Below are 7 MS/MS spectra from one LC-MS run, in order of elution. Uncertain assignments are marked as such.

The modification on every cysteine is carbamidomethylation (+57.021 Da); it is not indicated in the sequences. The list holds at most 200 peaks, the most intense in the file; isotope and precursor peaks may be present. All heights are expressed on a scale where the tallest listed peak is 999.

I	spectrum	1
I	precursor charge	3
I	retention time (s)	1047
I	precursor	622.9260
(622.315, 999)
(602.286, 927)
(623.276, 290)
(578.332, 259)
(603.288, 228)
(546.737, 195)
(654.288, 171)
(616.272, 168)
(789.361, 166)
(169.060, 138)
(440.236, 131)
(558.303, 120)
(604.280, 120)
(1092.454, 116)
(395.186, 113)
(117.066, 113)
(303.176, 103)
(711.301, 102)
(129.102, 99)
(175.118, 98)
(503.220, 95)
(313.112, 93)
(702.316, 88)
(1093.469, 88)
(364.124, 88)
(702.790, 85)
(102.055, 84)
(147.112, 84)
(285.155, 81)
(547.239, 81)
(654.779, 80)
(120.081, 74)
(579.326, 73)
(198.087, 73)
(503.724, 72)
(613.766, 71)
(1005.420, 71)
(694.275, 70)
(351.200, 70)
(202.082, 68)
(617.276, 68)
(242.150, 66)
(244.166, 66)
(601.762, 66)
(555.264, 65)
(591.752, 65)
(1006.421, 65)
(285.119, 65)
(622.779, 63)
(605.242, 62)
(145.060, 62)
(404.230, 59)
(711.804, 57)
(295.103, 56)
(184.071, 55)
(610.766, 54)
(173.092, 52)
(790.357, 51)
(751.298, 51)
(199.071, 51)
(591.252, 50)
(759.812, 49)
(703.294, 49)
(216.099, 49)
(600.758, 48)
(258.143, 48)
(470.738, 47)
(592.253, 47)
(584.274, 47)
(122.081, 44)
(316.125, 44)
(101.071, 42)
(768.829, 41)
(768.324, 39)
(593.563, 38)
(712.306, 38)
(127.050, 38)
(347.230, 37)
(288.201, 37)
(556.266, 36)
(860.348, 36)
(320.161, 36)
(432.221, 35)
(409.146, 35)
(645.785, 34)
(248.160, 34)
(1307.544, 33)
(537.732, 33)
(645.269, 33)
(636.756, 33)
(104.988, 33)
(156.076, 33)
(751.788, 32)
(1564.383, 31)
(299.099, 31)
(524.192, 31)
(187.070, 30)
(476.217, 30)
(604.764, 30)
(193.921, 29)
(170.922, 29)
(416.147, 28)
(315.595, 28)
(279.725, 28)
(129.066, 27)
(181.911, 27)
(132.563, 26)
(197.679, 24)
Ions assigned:
y_1: 175.118
y_2: 303.176
y_3: 440.236
y_4: 555.264
y_5: 702.316
y_6: 789.361
y_6(2+): 395.186
y_8: 1005.420
y_8(2+): 503.220
y_9: 1092.454
y_9(2+): 546.737
y_10(2+): 610.766
y_11: 1307.544
y_11(2+): 654.288
y_12(2+): 711.301
y_13(2+): 768.324
b_2: 187.070
y_9-H2O(2+): 537.732
y_10-H2O(2+): 601.762
y_11-H2O(2+): 645.269
y_12-NH3(2+): 702.790
y_13-NH3(2+): 759.812
y_16-NH3(2+): 860.348
b_2-H2O: 169.060
b_4-H2O: 313.112
a_1: 102.055
a_3: 216.099
internal GGS-H2O: 184.071
internal GGS: 202.082
internal SNN: 316.125
immonium Q: 101.071
immonium F: 120.081
y_8(2+) 13C: 503.724
y_9(2+) 13C: 547.239
y_4 13C: 556.266
y_12-NH3(2+) 13C: 703.294
y_12(2+) 13C: 711.804
y_12(2+) 13C2: 712.306
y_13(2+) 13C: 768.829
y_6 13C: 790.357
y_8 13C: 1006.421
Top candidate: EGGSNNSQSSESFDHQR at M+1 - confident
PTMs: none
Share of listed intensity explained: 34%
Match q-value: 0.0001

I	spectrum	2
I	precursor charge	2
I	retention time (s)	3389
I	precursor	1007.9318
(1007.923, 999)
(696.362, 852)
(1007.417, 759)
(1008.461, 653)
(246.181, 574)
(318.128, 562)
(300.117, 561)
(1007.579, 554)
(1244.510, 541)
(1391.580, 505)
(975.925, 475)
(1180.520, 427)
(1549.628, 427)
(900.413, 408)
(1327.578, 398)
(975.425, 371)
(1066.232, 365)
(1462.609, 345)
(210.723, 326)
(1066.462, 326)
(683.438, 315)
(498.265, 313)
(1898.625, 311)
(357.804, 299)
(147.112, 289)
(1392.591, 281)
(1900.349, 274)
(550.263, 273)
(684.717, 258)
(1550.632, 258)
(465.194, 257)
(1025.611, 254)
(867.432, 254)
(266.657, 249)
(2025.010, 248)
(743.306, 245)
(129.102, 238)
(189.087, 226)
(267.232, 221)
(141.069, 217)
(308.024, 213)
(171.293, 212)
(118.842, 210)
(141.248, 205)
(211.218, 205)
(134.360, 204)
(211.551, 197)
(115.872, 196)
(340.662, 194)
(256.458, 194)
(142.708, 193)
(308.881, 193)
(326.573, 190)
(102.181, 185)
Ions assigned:
y_1: 147.112
y_2: 246.181
y_4: 498.265
y_6: 696.362
y_8: 900.413
y_11: 1244.510
y_12: 1391.580
y_13: 1462.609
y_14: 1549.628
b_2: 189.087
b_3: 318.128
b_4: 465.194
y_1-H2O: 129.102
y_11-CH4SO: 1180.520
y_12-CH4SO: 1327.578
b_3-H2O: 300.117
precursor-CH4SO(2+): 975.425
precursor(2+): 1007.417
precursor-CH4SO(2+) 13C: 975.925
precursor(2+) 13C: 1007.923
y_12 13C: 1392.591
y_14 13C: 1550.632
Top candidate: TSEFSAFDNDGM[Oxidation]PTHDVK at M+1 - confident
PTMs: oxidation on M12
Share of listed intensity explained: 54%
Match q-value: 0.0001

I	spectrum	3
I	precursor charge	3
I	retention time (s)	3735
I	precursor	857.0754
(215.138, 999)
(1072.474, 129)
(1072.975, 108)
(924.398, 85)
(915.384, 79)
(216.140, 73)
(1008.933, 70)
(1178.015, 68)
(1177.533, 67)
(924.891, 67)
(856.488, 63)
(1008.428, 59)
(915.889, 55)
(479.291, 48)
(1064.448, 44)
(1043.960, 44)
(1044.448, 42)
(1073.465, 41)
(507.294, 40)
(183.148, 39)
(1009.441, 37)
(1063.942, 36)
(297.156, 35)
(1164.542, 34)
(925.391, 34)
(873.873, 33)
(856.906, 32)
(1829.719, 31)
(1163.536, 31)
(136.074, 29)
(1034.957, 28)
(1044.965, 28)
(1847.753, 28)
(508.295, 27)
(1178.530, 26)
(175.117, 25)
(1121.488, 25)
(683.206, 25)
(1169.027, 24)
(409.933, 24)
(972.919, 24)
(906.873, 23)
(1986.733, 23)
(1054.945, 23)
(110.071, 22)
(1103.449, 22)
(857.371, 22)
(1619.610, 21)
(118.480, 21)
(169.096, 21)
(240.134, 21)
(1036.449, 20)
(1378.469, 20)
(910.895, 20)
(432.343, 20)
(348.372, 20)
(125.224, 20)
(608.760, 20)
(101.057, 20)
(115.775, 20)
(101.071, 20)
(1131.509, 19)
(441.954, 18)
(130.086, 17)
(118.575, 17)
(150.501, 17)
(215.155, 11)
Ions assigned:
y_2: 215.138
b_16(2+): 873.873
b_17: 1847.753
b_17(2+): 924.398
b_18(2+): 972.919
b_19(2+): 1008.428
b_20(2+): 1043.960
b_21(2+): 1072.474
b_23(2+): 1177.533
b_17-H2O(2+): 915.384
b_20-H2O(2+): 1034.957
b_21-NH3(2+): 1063.942
b_23-NH3(2+): 1169.027
internal PA: 169.096
internal PAA: 240.134
internal PAAG: 297.156
internal PAAGPL: 507.294
immonium Q: 101.071
immonium H: 110.071
y_2 13C: 216.140
internal PAAGPL 13C: 508.295
b_17-H2O(2+) 13C: 915.889
b_17(2+) 13C: 924.891
b_17(2+) 13C2: 925.391
b_19(2+) 13C: 1008.933
b_19(2+) 13C2: 1009.441
b_21-NH3(2+) 13C: 1064.448
b_21(2+) 13C: 1072.975
Top candidate: AQGNEETSNHGHDLQQTPAAGPLPV at M+1 - fairly confident
PTMs: none
Share of listed intensity explained: 69%
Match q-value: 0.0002

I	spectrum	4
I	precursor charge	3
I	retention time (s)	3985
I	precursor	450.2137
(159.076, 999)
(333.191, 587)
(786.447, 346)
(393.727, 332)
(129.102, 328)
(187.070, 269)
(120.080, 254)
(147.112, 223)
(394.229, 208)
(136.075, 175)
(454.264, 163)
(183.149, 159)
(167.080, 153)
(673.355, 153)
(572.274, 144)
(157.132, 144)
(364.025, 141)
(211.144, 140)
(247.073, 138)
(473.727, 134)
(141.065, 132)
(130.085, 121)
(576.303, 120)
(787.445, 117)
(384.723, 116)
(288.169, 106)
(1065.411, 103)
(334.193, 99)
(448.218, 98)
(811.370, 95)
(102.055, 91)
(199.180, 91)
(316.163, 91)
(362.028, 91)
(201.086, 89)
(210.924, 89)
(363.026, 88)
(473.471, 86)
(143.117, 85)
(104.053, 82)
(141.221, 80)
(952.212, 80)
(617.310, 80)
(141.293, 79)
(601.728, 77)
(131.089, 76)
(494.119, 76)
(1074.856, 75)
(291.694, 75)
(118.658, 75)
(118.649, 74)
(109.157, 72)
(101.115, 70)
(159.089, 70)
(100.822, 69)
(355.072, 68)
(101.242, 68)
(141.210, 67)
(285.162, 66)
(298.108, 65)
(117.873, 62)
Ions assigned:
y_1: 147.112
y_2: 333.191
y_3: 448.218
y_6: 786.447
y_6(2+): 393.727
b_2: 187.070
y_1-H2O: 129.102
y_1-NH3: 130.085
y_2-NH3: 316.163
y_6-H2O(2+): 384.723
y_9-H2O(2+): 572.274
a_2: 159.076
internal PI-CO: 183.149
internal AE: 201.086
internal PI: 211.144
internal MD: 247.073
internal DPIK: 454.264
immonium E: 102.055
immonium M: 104.053
immonium W: 159.089
y_2 13C: 334.193
y_6(2+) 13C: 394.229
y_6 13C: 787.445
Top candidate: DAEMDPIKDWK at M+1 - confident
PTMs: none
Share of listed intensity explained: 58%
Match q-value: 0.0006

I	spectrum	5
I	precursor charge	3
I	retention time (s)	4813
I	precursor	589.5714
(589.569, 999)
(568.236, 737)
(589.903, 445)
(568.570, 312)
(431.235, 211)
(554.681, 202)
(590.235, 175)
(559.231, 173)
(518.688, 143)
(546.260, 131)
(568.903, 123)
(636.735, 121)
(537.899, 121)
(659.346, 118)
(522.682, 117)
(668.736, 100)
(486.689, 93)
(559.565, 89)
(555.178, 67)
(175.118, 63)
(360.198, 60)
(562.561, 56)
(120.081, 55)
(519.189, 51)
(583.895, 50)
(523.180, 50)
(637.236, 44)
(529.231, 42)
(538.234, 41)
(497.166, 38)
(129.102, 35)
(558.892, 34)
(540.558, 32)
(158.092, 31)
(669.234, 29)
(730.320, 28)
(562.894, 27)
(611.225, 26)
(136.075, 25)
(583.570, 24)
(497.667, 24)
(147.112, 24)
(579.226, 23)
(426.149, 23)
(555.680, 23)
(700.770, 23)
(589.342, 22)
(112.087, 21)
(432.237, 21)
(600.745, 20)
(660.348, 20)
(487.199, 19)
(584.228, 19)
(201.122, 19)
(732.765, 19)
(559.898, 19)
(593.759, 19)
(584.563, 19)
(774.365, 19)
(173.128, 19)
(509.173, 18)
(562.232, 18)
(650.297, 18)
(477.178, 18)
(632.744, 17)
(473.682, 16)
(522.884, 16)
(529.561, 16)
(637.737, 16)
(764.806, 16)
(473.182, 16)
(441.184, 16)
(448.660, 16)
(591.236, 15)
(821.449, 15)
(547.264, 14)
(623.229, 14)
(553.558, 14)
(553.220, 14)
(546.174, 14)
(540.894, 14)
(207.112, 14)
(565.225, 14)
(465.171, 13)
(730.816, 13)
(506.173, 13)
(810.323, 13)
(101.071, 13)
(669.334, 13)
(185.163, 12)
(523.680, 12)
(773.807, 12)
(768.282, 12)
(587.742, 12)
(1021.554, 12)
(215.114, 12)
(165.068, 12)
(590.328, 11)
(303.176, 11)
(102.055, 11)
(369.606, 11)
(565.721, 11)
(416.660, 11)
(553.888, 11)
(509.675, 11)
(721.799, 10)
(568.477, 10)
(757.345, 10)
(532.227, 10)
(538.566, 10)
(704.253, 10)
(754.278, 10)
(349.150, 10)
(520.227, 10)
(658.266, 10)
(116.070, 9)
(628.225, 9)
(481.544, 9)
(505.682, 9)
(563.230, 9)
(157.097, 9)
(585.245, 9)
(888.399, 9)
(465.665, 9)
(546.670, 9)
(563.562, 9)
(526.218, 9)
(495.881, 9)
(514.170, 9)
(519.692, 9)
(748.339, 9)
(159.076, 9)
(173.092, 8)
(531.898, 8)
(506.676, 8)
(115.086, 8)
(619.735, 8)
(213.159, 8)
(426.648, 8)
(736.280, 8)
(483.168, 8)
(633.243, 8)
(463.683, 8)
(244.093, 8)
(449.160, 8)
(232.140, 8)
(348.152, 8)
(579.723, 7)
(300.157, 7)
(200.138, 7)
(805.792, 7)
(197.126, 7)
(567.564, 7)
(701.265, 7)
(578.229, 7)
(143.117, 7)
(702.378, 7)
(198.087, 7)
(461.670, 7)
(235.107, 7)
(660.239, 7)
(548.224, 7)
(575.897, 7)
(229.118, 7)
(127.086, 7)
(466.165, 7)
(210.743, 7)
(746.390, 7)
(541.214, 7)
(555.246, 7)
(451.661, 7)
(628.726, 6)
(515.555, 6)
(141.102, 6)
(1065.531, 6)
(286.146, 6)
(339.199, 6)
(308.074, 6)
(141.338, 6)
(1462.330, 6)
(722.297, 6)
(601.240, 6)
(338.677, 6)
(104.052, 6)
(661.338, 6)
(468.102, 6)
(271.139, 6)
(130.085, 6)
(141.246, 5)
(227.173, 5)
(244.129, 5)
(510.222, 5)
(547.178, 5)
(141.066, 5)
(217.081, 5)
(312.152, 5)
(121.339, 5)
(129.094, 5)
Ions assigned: nothing assigned
Top candidate: no confident match

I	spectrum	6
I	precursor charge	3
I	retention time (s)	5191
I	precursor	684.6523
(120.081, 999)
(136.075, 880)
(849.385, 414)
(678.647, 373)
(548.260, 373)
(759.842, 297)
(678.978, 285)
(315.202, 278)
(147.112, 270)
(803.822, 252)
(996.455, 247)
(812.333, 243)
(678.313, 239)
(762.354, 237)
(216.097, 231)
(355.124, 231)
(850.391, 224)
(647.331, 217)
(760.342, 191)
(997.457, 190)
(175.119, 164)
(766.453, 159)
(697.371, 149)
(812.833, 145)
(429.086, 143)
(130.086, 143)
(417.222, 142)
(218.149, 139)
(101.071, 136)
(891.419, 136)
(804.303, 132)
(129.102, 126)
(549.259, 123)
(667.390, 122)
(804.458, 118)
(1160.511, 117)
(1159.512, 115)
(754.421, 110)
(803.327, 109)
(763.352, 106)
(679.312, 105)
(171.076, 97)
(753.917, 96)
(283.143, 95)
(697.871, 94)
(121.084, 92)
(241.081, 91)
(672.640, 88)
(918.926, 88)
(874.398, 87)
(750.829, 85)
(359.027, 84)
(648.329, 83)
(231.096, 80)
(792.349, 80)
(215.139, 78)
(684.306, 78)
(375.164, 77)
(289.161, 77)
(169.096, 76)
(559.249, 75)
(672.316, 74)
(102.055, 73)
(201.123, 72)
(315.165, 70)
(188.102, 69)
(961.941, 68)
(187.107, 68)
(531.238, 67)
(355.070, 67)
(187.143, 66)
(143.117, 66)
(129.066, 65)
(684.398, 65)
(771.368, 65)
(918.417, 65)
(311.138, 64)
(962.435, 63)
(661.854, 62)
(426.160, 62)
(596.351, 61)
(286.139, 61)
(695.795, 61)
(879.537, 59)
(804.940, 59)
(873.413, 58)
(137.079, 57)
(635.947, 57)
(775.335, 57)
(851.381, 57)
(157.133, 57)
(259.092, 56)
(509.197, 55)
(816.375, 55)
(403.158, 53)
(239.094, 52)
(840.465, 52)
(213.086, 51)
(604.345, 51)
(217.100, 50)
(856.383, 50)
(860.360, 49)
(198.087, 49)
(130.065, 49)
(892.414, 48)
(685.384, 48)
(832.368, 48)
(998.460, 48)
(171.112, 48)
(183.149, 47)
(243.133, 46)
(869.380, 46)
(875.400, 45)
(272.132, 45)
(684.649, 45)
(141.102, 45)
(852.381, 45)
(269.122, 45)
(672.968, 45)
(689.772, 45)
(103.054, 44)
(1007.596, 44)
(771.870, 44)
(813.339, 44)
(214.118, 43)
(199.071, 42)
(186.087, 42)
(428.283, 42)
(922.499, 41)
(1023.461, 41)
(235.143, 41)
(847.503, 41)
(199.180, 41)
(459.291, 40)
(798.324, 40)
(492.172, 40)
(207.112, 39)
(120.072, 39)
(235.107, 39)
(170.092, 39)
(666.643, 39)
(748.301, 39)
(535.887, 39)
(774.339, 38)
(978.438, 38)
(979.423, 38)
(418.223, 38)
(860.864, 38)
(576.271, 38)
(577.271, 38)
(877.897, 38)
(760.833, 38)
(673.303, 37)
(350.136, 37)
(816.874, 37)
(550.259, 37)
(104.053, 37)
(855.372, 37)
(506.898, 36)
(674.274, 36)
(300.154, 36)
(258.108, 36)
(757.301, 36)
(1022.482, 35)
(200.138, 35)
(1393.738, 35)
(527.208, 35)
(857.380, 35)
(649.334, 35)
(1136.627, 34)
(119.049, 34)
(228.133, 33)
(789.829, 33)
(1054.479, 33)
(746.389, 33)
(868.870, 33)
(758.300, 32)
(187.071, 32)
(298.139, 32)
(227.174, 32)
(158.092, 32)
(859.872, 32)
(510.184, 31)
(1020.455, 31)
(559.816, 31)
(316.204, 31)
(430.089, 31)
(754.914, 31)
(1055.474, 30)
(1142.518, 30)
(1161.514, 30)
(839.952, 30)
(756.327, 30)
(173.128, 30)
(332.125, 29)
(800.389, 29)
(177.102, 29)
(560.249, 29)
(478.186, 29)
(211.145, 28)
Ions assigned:
y_1: 175.119
y_2: 289.161
y_3: 417.222
y_4: 548.260
y_5: 647.331
y_6: 762.354
y_7: 849.385
y_8: 996.455
y_9: 1159.512
b_2: 216.097
b_3: 315.165
b_5: 576.271
b_7: 792.349
b_8: 891.419
b_9: 1054.479
y_1-NH3: 158.092
y_2-NH3: 272.132
y_4-NH3: 531.238
y_8-H2O: 978.438
y_8-NH3: 979.423
y_14-NH3(2+): 859.872
b_2-H2O: 198.087
b_2-NH3: 199.071
b_3-NH3: 298.139
b_5-NH3: 559.249
b_6-NH3: 674.274
b_7-H2O: 774.339
b_8-H2O: 873.413
b_8-NH3: 874.398
a_2: 188.102
internal TV-CO: 173.128
internal TV: 201.123
internal FS-CO: 207.112
internal NV: 214.118
internal FS: 235.107
internal YF-CO: 283.143
internal YF: 311.138
internal FSD-H2O: 332.125
internal FSD: 350.136
immonium Q: 101.071
immonium M: 104.053
immonium F: 120.081
immonium Y: 136.075
immonium F 13C: 121.084
immonium Y 13C: 137.079
b_2 13C: 217.100
y_3 13C: 418.223
y_4 13C: 549.259
y_4 13C2: 550.259
b_5-NH3 13C: 560.249
b_5 13C: 577.271
y_5 13C: 648.329
y_5 13C2: 649.334
y_6 13C: 763.352
b_7-H2O 13C: 775.335
y_7 13C: 850.391
b_8-NH3 13C: 875.400
b_8 13C: 892.414
y_8 13C: 997.457
y_8 13C2: 998.460
b_9 13C: 1055.474
y_9 13C: 1160.511
y_9 13C2: 1161.514
Top candidate: TNVNFDTVYFSDVMQNR at M+2 - confident
PTMs: none
Share of listed intensity explained: 42%
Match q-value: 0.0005
Organism: Marchantia polymorpha

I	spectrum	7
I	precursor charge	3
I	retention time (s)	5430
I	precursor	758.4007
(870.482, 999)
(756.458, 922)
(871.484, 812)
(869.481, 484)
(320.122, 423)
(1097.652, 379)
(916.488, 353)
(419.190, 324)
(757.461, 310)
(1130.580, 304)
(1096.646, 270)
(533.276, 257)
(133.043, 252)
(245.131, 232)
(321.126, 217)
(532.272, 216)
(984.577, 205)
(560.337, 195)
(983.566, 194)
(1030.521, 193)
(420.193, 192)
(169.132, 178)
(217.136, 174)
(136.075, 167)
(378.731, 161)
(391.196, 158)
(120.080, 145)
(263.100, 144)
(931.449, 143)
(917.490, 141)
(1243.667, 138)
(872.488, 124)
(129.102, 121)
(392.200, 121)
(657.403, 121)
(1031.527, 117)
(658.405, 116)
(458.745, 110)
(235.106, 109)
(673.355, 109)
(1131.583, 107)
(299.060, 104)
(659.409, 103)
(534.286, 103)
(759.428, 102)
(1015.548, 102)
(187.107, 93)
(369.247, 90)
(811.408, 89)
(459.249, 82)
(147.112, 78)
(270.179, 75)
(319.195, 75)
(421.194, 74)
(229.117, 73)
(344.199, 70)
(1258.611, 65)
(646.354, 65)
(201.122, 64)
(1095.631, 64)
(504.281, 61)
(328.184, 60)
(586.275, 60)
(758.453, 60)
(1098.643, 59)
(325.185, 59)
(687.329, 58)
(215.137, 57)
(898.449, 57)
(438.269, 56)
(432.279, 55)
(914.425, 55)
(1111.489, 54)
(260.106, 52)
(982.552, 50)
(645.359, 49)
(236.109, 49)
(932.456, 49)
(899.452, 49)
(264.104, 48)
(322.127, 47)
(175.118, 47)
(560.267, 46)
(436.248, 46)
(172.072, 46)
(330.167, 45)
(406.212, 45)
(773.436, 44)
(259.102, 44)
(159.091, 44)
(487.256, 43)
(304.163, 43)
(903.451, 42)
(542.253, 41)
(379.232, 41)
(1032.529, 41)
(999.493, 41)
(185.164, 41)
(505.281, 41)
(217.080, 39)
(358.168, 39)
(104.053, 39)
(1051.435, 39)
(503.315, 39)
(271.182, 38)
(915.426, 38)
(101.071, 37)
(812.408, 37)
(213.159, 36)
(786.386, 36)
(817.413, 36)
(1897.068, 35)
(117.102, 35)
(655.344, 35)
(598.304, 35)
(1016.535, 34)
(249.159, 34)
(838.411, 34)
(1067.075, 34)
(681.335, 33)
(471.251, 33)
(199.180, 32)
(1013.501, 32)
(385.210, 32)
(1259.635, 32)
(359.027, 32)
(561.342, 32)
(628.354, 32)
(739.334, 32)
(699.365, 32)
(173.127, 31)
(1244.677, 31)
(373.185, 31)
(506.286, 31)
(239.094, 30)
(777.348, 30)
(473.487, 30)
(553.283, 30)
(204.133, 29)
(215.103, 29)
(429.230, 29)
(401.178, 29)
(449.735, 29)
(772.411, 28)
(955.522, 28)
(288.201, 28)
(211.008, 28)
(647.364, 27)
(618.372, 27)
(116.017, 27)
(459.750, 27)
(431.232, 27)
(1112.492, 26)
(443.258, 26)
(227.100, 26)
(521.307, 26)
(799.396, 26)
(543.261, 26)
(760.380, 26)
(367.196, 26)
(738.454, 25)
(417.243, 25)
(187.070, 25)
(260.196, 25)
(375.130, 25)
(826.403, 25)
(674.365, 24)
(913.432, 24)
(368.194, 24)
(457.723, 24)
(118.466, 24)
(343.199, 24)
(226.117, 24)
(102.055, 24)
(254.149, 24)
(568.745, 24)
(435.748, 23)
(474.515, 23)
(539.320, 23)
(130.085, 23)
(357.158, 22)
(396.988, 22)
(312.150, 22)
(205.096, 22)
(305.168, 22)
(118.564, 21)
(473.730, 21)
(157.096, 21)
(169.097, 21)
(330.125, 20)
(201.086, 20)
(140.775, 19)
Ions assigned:
y_1: 147.112
y_3: 319.195
y_4: 432.279
y_5: 503.315
y_6: 560.337
y_8: 756.458
y_8(2+): 378.731
y_9: 916.488
y_9(2+): 458.745
y_10: 1015.548
y_11: 1130.580
y_12: 1243.667
b_2: 245.131
b_3: 344.199
b_4: 431.232
b_5: 560.267
b_6: 673.355
b_7: 760.380
b_8: 817.413
b_9: 931.449
b_10: 1030.521
b_12: 1258.611
y_1-H2O: 129.102
y_1-NH3: 130.085
y_2-NH3: 201.122
y_8-H2O: 738.454
y_9-H2O(2+): 449.735
b_5-H2O: 542.253
b_6-H2O: 655.344
b_8-H2O: 799.396
b_9-H2O: 913.432
b_9-NH3: 914.425
b_10-NH3: 1013.501
a_2: 217.136
a_6: 645.359
a_9: 903.451
internal PVG: 254.149
internal SGN: 259.102
internal PVGA: 325.185
internal VID: 328.184
internal VCP: 357.158
internal SGNV: 358.168
internal DVC: 375.130
internal VSEL: 429.230
internal PVGAL: 438.269
immonium E: 102.055
immonium M: 104.053
immonium C(cam): 133.043
y_8(2+) 13C: 379.232
y_9(2+) 13C: 459.249
y_9(2+) 13C2: 459.750
b_5-H2O 13C: 543.261
y_6 13C: 561.342
y_8 13C: 757.461
b_9-NH3 13C: 915.426
y_9 13C: 917.490
b_9 13C: 932.456
b_10 13C: 1031.527
b_10 13C2: 1032.529
y_11 13C: 1131.583
y_12 13C: 1244.677
Top candidate: LMVSELSGNVIDVCPVGALTAK - confident
PTMs: only the fixed ones
Share of listed intensity explained: 36%
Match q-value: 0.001
Organism: Marchantia polymorpha

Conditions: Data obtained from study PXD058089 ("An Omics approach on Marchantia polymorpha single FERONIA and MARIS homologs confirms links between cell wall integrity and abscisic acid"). Sample source (organism): Marchantia polymorpha. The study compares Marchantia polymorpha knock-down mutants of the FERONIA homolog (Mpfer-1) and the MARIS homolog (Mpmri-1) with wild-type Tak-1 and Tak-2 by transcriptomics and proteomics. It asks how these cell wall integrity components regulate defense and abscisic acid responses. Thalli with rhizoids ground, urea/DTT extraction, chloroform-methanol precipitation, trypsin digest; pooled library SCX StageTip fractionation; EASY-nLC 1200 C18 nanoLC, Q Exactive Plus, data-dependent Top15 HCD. Conditions of this sample: run type: fraction series; material: thallus with rhizoids; pooled conditions: Tak-1, Tak-2, Mpfer-1, Mpmri-1; extract: strong cation exchange fractionation; fraction: SCX fraction 6. The proteins had been digested by trypsin. Instrument and fragmentation method: Q Exactive Plus, HCD.